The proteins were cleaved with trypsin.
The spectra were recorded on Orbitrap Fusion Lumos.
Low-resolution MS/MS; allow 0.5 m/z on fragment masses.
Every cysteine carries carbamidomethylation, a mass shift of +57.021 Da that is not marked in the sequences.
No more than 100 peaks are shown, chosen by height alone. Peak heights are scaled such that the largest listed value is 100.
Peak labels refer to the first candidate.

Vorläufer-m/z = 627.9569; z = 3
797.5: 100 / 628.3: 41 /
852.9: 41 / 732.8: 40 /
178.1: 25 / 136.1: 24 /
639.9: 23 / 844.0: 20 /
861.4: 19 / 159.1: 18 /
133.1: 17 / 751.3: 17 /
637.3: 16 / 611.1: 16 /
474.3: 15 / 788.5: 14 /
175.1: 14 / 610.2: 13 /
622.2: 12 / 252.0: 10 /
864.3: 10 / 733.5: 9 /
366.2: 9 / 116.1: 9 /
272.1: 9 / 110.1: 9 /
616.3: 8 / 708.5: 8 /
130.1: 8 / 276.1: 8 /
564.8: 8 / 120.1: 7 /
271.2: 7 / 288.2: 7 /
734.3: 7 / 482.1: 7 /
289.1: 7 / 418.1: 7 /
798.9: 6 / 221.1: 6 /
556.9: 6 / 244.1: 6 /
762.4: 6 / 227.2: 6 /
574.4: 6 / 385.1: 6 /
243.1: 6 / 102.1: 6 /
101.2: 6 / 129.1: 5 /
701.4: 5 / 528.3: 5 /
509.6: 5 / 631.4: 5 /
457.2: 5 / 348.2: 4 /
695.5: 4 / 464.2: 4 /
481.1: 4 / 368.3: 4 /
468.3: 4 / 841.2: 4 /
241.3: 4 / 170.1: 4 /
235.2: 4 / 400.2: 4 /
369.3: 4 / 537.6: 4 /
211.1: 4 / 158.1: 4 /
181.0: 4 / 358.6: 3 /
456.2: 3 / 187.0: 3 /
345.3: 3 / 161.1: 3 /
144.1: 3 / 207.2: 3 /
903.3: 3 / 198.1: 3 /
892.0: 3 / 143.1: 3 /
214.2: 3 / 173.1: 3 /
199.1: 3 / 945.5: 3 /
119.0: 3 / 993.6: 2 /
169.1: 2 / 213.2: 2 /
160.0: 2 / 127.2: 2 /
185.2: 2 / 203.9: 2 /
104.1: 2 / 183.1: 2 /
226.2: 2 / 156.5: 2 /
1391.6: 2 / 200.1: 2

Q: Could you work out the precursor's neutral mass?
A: A neutral mass of 1880.849 Da follows from (m/z − 1.00728) × 3.

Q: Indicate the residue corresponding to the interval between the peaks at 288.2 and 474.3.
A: Gap: 186.1 | Match: tryptophan (W) | Residue mass: 186.1

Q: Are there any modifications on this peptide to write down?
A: The answer is no.

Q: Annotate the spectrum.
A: 175.1 = y1 +R; 288.2 = y2 +I; 474.3 = y3 +W; 637.3 = y4 +Y; 751.3 = y5 +N; 864.3 = y6 +L; 993.6 = y7 +E; 639.9 = y9(2+) +RE; 732.8 = y11(2+) +AD; 797.5 = y12(2+) +E; 861.4 = y13(2+) +Q; 418.1 = b3 +CQE; 456.2 = y3-H2O; 457.2 = y3-NH3; 788.5 = y12-H2O(2+); 272.1 = b2-NH3; 1391.6 = b11-NH3; 133.1 = a1; 852.9 = y13-H2O(2+) or y13-NH3(2+); 622.2 = p-H2O(3+); 136.1 = imm(Y); 159.1 = imm(W)

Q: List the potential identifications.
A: CQEADREELNYWIR
Assignment confidence: 99%

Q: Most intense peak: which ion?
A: The peak at m/z 797.5 is y12(2+): the last 12 residues (EADREELNYWIR), charge 2+.